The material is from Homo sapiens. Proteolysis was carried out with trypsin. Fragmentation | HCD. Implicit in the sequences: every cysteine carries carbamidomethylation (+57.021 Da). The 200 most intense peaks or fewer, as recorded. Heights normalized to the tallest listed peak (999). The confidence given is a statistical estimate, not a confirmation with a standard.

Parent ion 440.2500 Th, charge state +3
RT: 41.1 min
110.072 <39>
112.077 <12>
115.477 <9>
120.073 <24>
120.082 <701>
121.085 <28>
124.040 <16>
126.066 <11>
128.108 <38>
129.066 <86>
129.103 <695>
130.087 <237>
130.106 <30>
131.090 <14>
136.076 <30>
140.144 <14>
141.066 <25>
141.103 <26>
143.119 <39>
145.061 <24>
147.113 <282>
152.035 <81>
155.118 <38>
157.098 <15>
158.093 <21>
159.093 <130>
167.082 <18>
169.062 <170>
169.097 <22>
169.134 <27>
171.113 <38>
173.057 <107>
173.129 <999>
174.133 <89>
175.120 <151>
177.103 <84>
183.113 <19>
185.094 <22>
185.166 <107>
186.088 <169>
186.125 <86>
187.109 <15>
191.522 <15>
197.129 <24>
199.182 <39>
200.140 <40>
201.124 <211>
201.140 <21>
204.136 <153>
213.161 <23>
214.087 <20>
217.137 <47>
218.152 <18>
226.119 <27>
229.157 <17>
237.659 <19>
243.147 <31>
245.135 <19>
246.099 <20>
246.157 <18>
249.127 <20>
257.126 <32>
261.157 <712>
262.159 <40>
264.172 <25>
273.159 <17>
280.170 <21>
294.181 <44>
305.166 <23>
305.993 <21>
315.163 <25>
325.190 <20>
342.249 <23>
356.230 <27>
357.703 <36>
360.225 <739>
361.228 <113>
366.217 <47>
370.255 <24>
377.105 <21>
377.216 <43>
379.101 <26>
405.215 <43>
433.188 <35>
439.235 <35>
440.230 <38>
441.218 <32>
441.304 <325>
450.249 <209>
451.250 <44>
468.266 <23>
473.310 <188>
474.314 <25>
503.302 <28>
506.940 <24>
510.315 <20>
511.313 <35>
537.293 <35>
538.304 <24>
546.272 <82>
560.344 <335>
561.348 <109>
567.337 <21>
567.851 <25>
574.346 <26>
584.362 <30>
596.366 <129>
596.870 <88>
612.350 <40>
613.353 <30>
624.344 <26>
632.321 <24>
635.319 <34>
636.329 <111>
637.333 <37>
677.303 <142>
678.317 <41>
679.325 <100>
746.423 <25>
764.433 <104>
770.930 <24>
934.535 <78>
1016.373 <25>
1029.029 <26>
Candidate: GQAKGLGFSIVGGK
Estimated confidence: fairly high, 90%
Mods: none | Calculated monoisotopic mass: 1317.7405 Da | Backbone bonds with an ion: 11 of 13 | Protein's organism: Homo sapiens | Residues whose order the peaks leave open: G1-Q2, G5-L6
Matched peaks:
120.082: immonium F
121.085: immonium F isotope
129.103: y1-H2O
130.087: y1-NH3
130.106: y1-H2O isotope
131.090: y1-NH3 isotope
143.119: internal GL-CO
147.113: y1
157.098: internal VG
158.093: a2
169.062: b2-NH3
171.113: internal GL
173.129: internal SI-CO
174.133: internal SI-CO isotope
183.113: internal SI-H2O
185.166: internal IV-CO
186.088: b2
186.125: y2-H2O
187.109: y2-NH3
200.140: internal AK
201.124: internal SI
204.136: y2
213.161: internal IV
243.147: y3-H2O
257.126: b3
261.157: y3
262.159: y3 isotope
356.230: internal KGLG
360.225: y4
361.228: y4 isotope
405.215: internal LGFS
473.310: y5
474.314: y5 isotope
538.304: b6-NH3
560.344: y6
561.348: y6 isotope
567.337: y12++
612.350: b7
613.353: b7 isotope
746.423: y8-H2O
764.433: y8
934.535: y10